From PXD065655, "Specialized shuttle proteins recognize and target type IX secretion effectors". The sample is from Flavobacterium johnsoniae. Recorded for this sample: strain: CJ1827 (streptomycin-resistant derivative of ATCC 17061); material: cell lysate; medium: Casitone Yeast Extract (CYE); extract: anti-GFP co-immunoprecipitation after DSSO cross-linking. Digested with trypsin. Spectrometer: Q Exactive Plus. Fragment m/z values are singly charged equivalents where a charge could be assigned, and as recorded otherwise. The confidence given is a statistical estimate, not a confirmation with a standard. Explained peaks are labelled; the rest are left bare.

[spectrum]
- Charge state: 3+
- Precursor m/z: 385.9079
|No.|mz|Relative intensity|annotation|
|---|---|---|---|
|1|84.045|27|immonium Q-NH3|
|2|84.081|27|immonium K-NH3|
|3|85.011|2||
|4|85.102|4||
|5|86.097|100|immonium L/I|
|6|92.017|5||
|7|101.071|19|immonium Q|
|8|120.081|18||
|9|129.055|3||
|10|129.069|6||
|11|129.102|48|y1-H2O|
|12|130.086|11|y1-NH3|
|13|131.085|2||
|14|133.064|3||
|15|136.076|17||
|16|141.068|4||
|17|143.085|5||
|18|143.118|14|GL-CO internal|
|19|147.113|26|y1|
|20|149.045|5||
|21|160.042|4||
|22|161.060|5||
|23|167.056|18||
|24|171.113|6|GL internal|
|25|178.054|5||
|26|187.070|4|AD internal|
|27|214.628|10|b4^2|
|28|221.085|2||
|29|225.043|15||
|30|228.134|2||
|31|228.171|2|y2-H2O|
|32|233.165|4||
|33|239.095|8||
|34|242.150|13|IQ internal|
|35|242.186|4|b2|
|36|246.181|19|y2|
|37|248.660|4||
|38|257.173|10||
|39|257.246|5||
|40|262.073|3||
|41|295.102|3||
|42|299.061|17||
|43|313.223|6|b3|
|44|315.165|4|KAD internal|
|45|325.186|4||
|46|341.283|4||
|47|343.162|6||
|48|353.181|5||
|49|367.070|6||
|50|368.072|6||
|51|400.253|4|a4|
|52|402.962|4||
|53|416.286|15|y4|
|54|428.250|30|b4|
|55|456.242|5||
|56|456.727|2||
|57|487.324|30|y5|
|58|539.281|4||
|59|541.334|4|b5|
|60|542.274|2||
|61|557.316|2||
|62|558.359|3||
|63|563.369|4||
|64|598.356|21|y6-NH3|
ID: IKADIQAGLVK (very strong)
Mods: none; Molecular formula: C52H94N14O15; Calculated mass: 1154.7023 Da; Precursor error: -0.4 ppm; Bond coverage: 8 of 10; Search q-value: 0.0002; From protein: T9SS C-terminal target domain-containing protein (SAMN05444388_104392, A0A1M5N246); Position in protein: 307-317; Measured neutral mass: 1154.702 Da